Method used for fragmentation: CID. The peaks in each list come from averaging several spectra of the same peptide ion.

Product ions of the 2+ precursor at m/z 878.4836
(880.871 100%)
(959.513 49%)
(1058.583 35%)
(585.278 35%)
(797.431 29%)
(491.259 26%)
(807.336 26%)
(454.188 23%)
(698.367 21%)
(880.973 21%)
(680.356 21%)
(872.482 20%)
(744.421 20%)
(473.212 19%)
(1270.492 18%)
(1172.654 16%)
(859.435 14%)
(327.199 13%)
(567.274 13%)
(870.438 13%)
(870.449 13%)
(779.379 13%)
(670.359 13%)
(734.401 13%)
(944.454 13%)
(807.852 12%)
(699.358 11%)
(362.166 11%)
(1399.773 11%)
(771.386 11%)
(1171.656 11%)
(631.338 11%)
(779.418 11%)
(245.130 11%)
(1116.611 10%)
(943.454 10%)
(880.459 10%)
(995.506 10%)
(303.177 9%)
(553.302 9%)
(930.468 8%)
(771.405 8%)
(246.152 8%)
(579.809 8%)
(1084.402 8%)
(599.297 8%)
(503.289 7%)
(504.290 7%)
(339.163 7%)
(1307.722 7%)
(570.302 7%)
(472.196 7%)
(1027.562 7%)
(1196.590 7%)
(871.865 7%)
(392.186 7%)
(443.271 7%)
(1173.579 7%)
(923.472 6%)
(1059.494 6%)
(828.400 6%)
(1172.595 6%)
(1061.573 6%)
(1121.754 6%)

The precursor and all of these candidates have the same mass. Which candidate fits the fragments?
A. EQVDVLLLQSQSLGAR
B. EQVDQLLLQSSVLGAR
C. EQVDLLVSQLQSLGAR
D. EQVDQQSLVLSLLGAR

C, which is EQVDLLVSQLQSLGAR.

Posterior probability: 99%
Interpreted peaks: y9 959.513, y10 1058.583, b5 585.278, b7 797.431, b4-H2O 454.188, b6 698.367, b6-H2O 680.356, y8 872.482, y7 744.421, y11+i 1172.654, b5-H2O 567.274, a6 670.359, y13 1399.773, y11 1171.656, y6 631.338, b7-H2O 779.418, b9-NH3 995.506, y3 303.177, y2 246.152, y5 503.289, b3-H2O 339.163, b4 472.196